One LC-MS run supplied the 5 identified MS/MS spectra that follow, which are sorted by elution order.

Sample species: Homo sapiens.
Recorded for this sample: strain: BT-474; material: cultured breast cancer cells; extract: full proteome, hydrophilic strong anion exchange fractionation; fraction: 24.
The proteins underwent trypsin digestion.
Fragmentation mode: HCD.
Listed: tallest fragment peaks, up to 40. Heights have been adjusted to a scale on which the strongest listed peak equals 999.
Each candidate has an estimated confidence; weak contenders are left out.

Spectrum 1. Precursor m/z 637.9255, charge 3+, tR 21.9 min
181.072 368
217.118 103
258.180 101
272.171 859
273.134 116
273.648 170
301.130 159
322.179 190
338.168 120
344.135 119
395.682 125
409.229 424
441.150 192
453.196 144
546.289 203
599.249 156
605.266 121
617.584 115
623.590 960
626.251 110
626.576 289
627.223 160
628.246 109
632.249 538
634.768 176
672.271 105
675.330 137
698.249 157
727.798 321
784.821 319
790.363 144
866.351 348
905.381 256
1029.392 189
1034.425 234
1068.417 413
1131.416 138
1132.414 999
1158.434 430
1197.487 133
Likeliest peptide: [Carbamyl]-HYNGEAYEDDEHHPR 0.99
Fragment matches:
m/z 181.072: b1
m/z 272.171: y2
m/z 273.648: y4^2
m/z 338.168: y5^2
m/z 344.135: b2
m/z 395.682: y6^2
m/z 409.229: y3
m/z 441.150: b3-17
m/z 453.196: y7^2
m/z 546.289: y4
m/z 599.249: y9^2
m/z 626.251: y10-17^2
m/z 632.249: precursor-17^3
m/z 634.768: y10^2
m/z 675.330: y5
m/z 698.249: b6-17
m/z 727.798: y12^2
m/z 784.821: y13^2
m/z 790.363: y6
m/z 866.351: y14^2
m/z 905.381: y7
m/z 1034.425: y8
m/z 1197.487: y9

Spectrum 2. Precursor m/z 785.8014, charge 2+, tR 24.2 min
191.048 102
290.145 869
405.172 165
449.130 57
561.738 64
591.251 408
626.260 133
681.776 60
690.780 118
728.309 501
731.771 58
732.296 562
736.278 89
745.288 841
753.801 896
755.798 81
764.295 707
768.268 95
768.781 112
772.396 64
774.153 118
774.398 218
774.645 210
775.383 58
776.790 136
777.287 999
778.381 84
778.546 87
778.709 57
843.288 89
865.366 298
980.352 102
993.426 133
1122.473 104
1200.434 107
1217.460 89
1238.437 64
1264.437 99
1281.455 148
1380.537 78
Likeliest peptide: [Carbamyl]-M[Oxidation]EEEQHHWDDR 0.99
Fragment matches:
m/z 191.048: b1
m/z 290.145: y2
m/z 405.172: y3
m/z 449.130: b3
m/z 561.738: y8^2
m/z 591.251: y4
m/z 626.260: y9^2
m/z 681.776: y10-18^2
m/z 690.780: y10^2
m/z 728.309: y5
m/z 753.801: precursor-64^2
m/z 776.790: precursor-18^2
m/z 777.287: precursor-17^2
m/z 843.288: b6
m/z 865.366: y6
m/z 980.352: b7
m/z 993.426: y7
m/z 1122.473: y8
m/z 1217.460: b9-64
m/z 1264.437: b9-17
m/z 1281.455: b9

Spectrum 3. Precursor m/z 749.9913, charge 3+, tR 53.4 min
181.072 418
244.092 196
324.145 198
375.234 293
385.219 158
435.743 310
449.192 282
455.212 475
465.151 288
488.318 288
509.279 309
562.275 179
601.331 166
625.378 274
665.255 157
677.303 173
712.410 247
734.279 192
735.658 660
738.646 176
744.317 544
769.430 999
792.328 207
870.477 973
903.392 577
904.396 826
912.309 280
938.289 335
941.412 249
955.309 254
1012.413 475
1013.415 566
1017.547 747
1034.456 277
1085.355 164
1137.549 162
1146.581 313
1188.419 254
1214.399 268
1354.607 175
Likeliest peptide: [Carbamyl]-HWDQDDDFEFTGSHLTVR 0.99
Fragment matches:
m/z 181.072: b1
m/z 244.092: int DQ
m/z 375.234: y3
m/z 385.219: y7^2
m/z 435.743: y8^2
m/z 488.318: y4
m/z 509.279: y9^2
m/z 625.378: y5
m/z 712.410: y6
m/z 744.317: precursor-17^3
m/z 769.430: y7
m/z 870.477: y8
m/z 938.289: b7-17
m/z 941.412: y16^2
m/z 955.309: b7
m/z 1017.547: y9
m/z 1034.456: y17^2
m/z 1085.355: b8-17
m/z 1146.581: y10
m/z 1214.399: b9-17

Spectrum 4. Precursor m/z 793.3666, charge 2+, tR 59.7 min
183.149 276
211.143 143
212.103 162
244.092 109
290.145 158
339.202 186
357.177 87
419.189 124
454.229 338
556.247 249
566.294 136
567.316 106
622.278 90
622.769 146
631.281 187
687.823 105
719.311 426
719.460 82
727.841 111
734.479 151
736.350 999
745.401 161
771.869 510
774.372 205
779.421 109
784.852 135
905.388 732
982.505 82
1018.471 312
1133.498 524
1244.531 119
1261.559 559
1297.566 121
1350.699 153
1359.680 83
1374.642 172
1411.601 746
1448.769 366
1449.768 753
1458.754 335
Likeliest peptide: [Carbamyl]-APIQDIWYHEDR 0.90
Fragment matches:
m/z 183.149: int PI-28
m/z 211.143: int PI
m/z 212.103: b2
m/z 244.092: int QD
m/z 290.145: y2
m/z 339.202: int PIQ
m/z 357.177: int IQD
m/z 419.189: y3
m/z 454.229: int PIQD
m/z 556.247: y4
m/z 567.316: int PIQDI
m/z 622.278: y9-18^2
m/z 622.769: y9-17^2
m/z 631.281: y9^2
m/z 687.823: y10^2
m/z 719.311: y5
m/z 727.841: y11-17^2
m/z 736.350: y11^2
m/z 784.852: precursor-17^2
m/z 905.388: y6
m/z 1018.471: y7
m/z 1133.498: y8
m/z 1244.531: y9-17
m/z 1261.559: y9
m/z 1374.642: y10

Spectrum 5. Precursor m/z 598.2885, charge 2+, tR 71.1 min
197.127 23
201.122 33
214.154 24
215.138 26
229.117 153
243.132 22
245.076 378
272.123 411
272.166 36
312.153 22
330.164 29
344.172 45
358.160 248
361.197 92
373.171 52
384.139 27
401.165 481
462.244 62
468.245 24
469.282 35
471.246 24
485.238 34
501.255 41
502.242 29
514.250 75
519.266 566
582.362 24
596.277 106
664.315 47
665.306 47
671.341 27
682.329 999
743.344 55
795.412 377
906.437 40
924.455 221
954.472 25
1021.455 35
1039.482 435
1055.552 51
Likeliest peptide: [Carbamyl]-LDELYGTWR 0.99
Fragment matches:
m/z 215.138: int EL-28
m/z 243.132: int EL
m/z 245.076: int DE
m/z 272.123: b2
m/z 344.172: y2-17
m/z 358.160: int DEL
m/z 361.197: y2
m/z 373.171: a3
m/z 401.165: b3
m/z 462.244: y3
m/z 501.255: y4-18
m/z 502.242: y4-17
m/z 514.250: b4
m/z 519.266: y4
m/z 664.315: y5-18
m/z 665.306: y5-17
m/z 682.329: y5
m/z 795.412: y6
m/z 906.437: y7-18
m/z 924.455: y7
m/z 1021.455: b8
m/z 1039.482: y8